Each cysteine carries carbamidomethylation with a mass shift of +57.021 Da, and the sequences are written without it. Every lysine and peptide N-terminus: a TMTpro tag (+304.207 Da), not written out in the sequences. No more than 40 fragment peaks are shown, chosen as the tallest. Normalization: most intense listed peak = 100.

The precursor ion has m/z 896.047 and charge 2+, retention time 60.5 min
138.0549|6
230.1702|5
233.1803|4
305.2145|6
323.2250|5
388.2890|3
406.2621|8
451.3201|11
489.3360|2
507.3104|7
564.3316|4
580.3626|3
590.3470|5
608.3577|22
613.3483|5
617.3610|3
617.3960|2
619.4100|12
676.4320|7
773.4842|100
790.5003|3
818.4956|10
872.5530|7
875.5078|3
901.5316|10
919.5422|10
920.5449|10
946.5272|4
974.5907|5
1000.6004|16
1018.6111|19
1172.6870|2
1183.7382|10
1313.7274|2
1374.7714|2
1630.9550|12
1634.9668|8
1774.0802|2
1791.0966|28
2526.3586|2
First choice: TTTPITVPGPAK (about even, 50%) or TTTPLTVPGPAK (about even, 50%)
I/L variants: identical fragment masses.
Neutral mass: 1790.079 Da
Labelled peaks under the best match:
y(5) 773.4842
p 1791.0966
b(3) 608.3577
b(7) 1018.6111
b(7)-18 1000.6004
y(3) 619.4100
y(1) 451.3201
b(6) M+1 920.5449
y(9) 1183.7382
b(6) 919.5422
b(6)-18 901.5316
b(5) 818.4956
b(1) 406.2621
y(4) 676.4320
y(6) 872.5530
b(2) 507.3104
intact tag 305.2145
b(3)-18 590.3470
a(3) 580.3626
a(5) 790.5003
b(9) 1172.6870

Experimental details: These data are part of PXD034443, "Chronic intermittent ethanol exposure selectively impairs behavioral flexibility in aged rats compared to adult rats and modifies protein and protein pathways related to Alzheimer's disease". Derived from Rattus norvegicus. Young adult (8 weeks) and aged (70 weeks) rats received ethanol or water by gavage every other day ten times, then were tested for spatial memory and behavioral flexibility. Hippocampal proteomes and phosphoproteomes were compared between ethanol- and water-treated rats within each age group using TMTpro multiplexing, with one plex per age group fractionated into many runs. Recorded for this sample: material: hippocampus; time: aged (70 weeks old at start); tmt mix: ethanol gavage and water gavage rats; fraction: 12. Cleaved with trypsin. The experiment used Q Exactive HF as its mass spectrometer.